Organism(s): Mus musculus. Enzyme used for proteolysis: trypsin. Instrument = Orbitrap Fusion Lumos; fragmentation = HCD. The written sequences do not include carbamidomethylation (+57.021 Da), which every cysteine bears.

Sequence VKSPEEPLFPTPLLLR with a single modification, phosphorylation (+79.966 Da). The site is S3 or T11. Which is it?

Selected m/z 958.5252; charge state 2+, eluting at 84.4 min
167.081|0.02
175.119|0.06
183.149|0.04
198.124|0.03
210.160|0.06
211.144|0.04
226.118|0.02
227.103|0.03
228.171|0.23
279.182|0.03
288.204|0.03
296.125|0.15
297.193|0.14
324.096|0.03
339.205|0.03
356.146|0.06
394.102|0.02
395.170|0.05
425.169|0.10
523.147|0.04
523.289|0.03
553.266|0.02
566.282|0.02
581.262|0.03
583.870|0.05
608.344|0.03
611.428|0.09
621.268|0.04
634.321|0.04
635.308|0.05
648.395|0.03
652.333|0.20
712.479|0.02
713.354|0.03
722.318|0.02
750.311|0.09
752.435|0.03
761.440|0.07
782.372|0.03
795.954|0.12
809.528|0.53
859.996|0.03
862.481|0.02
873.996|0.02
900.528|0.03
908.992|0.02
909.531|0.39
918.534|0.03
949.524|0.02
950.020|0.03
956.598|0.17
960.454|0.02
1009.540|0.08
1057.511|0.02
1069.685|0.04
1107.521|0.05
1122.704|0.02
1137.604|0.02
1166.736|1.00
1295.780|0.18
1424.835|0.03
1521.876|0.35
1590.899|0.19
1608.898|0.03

Agreement with y7 at 809.528, y10 at 1166.736 and y13 at 1521.876 is found for S3 but not for T11. So it is S3: VKS[+79.9663]PEEPLFPTPLLLR.

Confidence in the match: 99%
Peak annotations: 175.119: y1; 210.160: b2-H2O; 211.144: b2-NH3; 227.103: internal-PE; 228.171: b2; 288.204: y2; 297.193: b3-H3PO4; 356.146: internal-PEE; 394.102: internal-S[+79.9663]PE; 395.170: b3; 523.147: internal-S[+79.9663]PEE; 523.289: b5-H3PO4; 566.282: internal-PEEPL; 583.870: y10++; 611.428: y5; 621.268: b5; 648.395: y11++; 652.333: b6-H3PO4; 712.479: y6; 713.354: internal-PEEPLF; 722.318: a6; 750.311: b6; 752.435: y13-H2O++; 761.440: y13++; 795.954: y14-H3PO4++; 809.528: y7; 859.996: y15-H3PO4++; 862.481: b8-H3PO4; 908.992: y15++; 909.531: parent-H3PO4++; 949.524: parent-H2O++; 950.020: parent-NH3++; 956.598: y8; 960.454: b8; 1009.540: b9-H3PO4; 1069.685: y9; 1107.521: b9; 1166.736: y10; 1295.780: y11; 1424.835: y12; 1521.876: y13; 1590.899: y14-H3PO4